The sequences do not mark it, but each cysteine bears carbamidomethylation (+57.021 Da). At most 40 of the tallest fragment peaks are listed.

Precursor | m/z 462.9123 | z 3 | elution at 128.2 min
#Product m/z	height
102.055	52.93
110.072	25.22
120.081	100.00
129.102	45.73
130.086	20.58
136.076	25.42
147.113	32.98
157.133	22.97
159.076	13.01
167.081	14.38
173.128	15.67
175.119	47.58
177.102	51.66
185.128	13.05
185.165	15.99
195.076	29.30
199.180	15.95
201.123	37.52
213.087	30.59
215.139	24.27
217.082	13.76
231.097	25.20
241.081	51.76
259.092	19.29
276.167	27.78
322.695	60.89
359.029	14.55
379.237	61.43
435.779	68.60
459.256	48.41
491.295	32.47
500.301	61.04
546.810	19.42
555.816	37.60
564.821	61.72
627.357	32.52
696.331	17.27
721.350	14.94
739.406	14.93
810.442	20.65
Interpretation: EEEELIALRER
Confidence: confident, 99%
Theoretical neutral mass: 1385.7151 Da | Precursor error: +0.0 ppm | Backbone bonds with an ion: 6 of 10 | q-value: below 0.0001 | Protein match: Troponin T type 3a (Skeletal, fast) isoform X1 (tnnt3a, A0AC58IVY9) | Position in protein: 114-124 | Organism: Danio rerio | Precursor neutral mass: 1385.715 Da
Matched peaks: y1 +R (175.119); y5++ (322.695); y6++ +I (379.237); y7++ +L (435.779); y8++ +E (500.301); y9++ +E (564.821); b2 +EE (259.092); y5-NH3 (627.357); y8-H2O++ (491.295); y9-H2O++ (555.816); b2-H2O (241.081); a1 (102.055); a2 (231.097); internal-IA-CO (157.133); internal-IA (185.128)

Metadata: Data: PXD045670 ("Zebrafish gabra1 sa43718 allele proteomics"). The sample comes from Danio rerio. Recorded for this sample: material: whole brain homogenate. The protease here was trypsin. The mass spectrometer was Q Exactive.